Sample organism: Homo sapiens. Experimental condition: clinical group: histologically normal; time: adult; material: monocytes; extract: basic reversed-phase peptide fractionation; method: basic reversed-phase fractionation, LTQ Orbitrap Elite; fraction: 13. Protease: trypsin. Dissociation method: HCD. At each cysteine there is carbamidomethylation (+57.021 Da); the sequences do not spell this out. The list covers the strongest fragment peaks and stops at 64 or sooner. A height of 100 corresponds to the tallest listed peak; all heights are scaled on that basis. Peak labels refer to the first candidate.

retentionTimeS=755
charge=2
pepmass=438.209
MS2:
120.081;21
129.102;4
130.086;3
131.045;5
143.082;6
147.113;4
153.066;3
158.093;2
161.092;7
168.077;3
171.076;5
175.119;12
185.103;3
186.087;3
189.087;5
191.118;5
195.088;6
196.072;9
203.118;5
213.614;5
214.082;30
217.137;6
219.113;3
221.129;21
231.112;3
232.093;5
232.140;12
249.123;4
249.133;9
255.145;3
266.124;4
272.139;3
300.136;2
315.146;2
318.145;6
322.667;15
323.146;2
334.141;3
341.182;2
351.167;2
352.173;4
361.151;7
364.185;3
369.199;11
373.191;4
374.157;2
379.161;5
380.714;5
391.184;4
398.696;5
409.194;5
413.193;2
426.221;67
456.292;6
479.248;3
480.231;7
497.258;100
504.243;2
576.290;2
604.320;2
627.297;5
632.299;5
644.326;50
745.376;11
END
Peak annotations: y1 (175.119); y2 (232.140); y3 (369.199); y4 (426.221); y4^2 (213.614); y5 (497.258); y5^2 (249.133); y6 (644.326); y6^2 (322.667); y7 (745.376); y7^2 (373.191); b1 (131.045); b2 (232.093); b3 (379.161); y1-NH3 (158.093); y3-NH3 (352.173); y4-NH3 (409.194); y5-NH3 (480.231); y6-NH3 (627.297); y7-H2O^2 (364.185); b2-H2O (214.082); b3-H2O (361.151); a3 (351.167); FA-CO internal (191.118); GH internal (195.088); FA internal (219.113); TF-CO internal (221.129); TF-H2O internal (231.112); TF internal (249.123); AGH internal (266.124); AGHG internal (323.146); FAGH internal (413.193); imm(F) (120.081)
Call: (carb)-STFAGHGR
Match probability: 0.99
PTMs: carbamylation on the N-terminus
Molecular formula: C36H54N14O12
Calculated mass: 874.4046 Da
Explained intensity: 78%
Backbone bonds with an ion: 7 of 7
Neutral mass: 874.403 Da
Order not fixed by the main ion series: none